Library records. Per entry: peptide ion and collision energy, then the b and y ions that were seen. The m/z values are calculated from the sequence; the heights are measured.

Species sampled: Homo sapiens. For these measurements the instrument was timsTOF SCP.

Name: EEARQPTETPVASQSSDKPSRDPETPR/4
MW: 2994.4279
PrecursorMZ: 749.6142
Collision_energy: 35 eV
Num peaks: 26
330.130 41 b3
406.698 44 b7(2+)
471.220 52 b8(2+)
486.231 4 b4
521.744 34 b9(2+)
570.270 43 b10(2+)
591.815 52 y10(2+)
599.315 55 y5
614.289 47 b5
619.804 44 b11(2+)
655.323 38 b12(2+)
692.844 18 y12(2+)
698.839 40 b13(2+)
711.342 44 b6
736.360 36 y13(2+)
800.390 31 y14(2+)
812.390 30 b7
843.906 21 y15(2+)
879.424 100 y16(2+)
928.958 59 y17(2+)
941.432 69 b8
977.485 48 y18(2+)
1042.480 44 b9
1092.530 45 y20(2+)
1396.670 28 b13
1524.729 38 b14

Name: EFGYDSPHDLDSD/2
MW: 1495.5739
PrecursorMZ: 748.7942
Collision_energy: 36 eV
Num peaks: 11
334.140 67 b3
449.188 63 y4
564.215 67 y5
612.230 42 b5
798.326 100 y7
885.358 31 y8
1000.385 53 y9
1048.401 54 b9
1163.449 44 y10
1220.470 44 y11
1276.512 18 b11

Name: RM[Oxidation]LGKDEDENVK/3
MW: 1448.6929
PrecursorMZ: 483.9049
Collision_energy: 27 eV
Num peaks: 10
246.181 36 y2
360.224 32 y3
423.711 11 b7(2+)
474.249 31 b4
488.733 18 y8(2+)
489.267 51 y4
517.243 100 y9(2+)
545.745 56 b9(2+)
604.294 46 y5
717.371 43 b6

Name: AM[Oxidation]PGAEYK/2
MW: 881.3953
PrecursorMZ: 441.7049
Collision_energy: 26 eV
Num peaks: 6
219.080 40 b2
310.176 48 y2
439.219 43 y3
510.256 48 y4
567.277 76 y5
664.330 100 y6

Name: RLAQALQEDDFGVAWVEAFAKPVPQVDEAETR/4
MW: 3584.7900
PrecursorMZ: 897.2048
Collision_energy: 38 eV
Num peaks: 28
469.288 27 b4
522.751 81 y9(2+)
540.325 32 b5
570.786 37 b10(2+)
620.812 40 y11(2+)
644.320 35 b11(2+)
653.409 33 b6
672.831 18 b12(2+)
684.859 37 y12(2+)
720.316 36 y6
722.365 45 b13(2+)
757.884 54 b14(2+)
781.468 31 b7
793.912 27 y14(2+)
829.431 18 y15(2+)
850.923 32 b15(2+)
893.952 100 y16(2+)
900.457 31 b16(2+)
943.486 27 y17(2+)
1036.526 49 y18(2+)
1044.496 44 y9
1072.045 36 y19(2+)
1074.031 3 b19(2+)
1140.564 16 b10
1150.089 42 y21(2+)
1223.624 28 y22(2+)
1240.617 22 y11
1514.760 11 b14

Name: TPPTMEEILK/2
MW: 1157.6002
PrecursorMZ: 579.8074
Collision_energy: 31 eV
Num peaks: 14
260.197 53 y2
296.160 100 b3
373.281 52 y3
397.208 57 b4
502.324 35 y4
631.366 42 y5
657.291 31 b6
762.407 39 y6
786.334 24 b7
863.454 45 y7
899.418 28 b8
960.507 84 y8
1012.502 36 b9
1057.560 39 y9

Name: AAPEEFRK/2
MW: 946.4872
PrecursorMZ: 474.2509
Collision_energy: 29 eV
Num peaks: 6
450.282 46 y3
579.325 73 y4
645.288 55 b6
708.367 69 y5
805.420 100 y6
876.457 21 y7

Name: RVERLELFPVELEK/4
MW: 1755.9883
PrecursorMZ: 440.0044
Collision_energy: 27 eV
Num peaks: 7
389.239 53 y3
392.227 75 b6(2+)
448.769 100 b7(2+)
518.282 61 y4
522.303 86 b8(2+)
617.350 60 y5
896.531 25 b7

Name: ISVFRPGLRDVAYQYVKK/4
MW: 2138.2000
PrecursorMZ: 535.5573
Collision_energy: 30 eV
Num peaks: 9
275.208 78 y2
374.276 53 y3
537.340 69 y4
603.361 62 b5
620.862 93 b11(2+)
656.380 95 b12(2+)
665.398 46 y5
737.912 61 b13(2+)
801.941 100 b14(2+)

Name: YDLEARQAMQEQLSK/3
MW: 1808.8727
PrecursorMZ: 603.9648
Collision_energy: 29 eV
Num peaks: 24
279.098 32 b2
347.229 21 y3
366.698 37 y6(2+)
392.182 16 b3
432.218 17 y7(2+)
438.714 24 b7(2+)
474.233 26 b8(2+)
475.287 23 y4
521.224 22 b4
603.782 27 b10(2+)
604.330 10 y5
609.817 24 y10(2+)
645.335 40 y11(2+)
668.304 18 b11(2+)
709.856 79 y12(2+)
732.389 30 y6
766.398 100 y13(2+)
823.912 53 y14(2+)
832.391 17 b14(2+)
863.429 14 y7
876.421 15 b7
934.466 19 y8
947.458 22 b8
1078.499 10 b9

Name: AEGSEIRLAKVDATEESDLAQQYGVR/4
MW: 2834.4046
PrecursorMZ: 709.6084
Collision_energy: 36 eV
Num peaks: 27
201.087 43 b2
258.108 51 b3
331.209 58 y3
375.698 88 y6(2+)
494.272 74 y4
568.788 34 y10(2+)
577.830 65 b11(2+)
587.267 43 b6
622.331 89 y5
633.310 74 y11(2+)
635.344 47 b12(2+)
721.386 44 b14(2+)
743.368 27 b7
750.389 98 y6
785.907 94 b15(2+)
821.426 54 y7
841.387 13 y15(2+)
850.429 49 b16(2+)
927.489 48 b9
934.510 44 y8
951.458 100 b18(2+)
1008.000 41 b19(2+)
1043.519 18 b20(2+)
1049.537 33 y9
1107.548 63 b21(2+)
1136.569 19 y10
1265.612 5 y11

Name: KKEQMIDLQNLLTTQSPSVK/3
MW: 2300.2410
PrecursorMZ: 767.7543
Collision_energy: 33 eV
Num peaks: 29
257.197 40 b2
373.706 33 y7(2+)
386.240 40 b3
424.230 53 y8(2+)
430.266 46 y4
437.229 57 b7(2+)
480.772 74 y9(2+)
493.771 100 b8(2+)
514.298 19 b4
517.298 26 y5
537.314 36 y10(2+)
557.800 94 b9(2+)
614.821 56 b10(2+)
645.339 62 b5
645.357 27 y6
671.363 52 b11(2+)
714.906 21 y13(2+)
727.905 61 b12(2+)
746.404 80 y7
772.420 68 y14(2+)
778.429 44 b13(2+)
828.953 75 b14(2+)
828.962 51 y15(2+)
847.452 48 y8
873.450 38 b7
960.536 30 y9
986.534 26 b8
1073.620 27 y10
1114.593 59 b9

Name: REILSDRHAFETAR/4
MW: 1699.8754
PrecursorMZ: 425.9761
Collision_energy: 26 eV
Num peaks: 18
246.156 10 y2
286.151 31 b2
312.161 73 y5(2+)
347.204 56 y3
399.235 39 b3
435.743 57 b7(2+)
476.246 98 y4
494.260 59 y8(2+)
504.273 50 b8(2+)
539.791 57 b9(2+)
551.773 46 y9(2+)
595.289 100 y10(2+)
623.315 12 y5
651.831 22 y11(2+)
677.847 51 b11(2+)
694.352 48 y6
714.378 36 b6
870.479 40 b7

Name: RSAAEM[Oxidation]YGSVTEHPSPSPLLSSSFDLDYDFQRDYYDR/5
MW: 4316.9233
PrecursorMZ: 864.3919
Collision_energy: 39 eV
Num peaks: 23
331.650 57 b6(2+)
413.182 75 b7(2+)
441.692 100 b8(2+)
515.257 48 b5
581.767 57 y8(2+)
585.266 44 b11(2+)
616.273 52 y4
639.281 54 y9(2+)
662.293 48 b6
718.317 40 b13(2+)
720.813 53 y10(2+)
778.326 47 y11(2+)
810.360 48 b15(2+)
834.868 47 y12(2+)
892.382 45 y13(2+)
902.402 53 b17(2+)
965.916 49 y14(2+)
1007.470 87 b19(2+)
1009.432 37 y15(2+)
1052.948 55 y16(2+)
1064.012 63 b20(2+)
1096.464 33 y17(2+)
1107.528 31 b21(2+)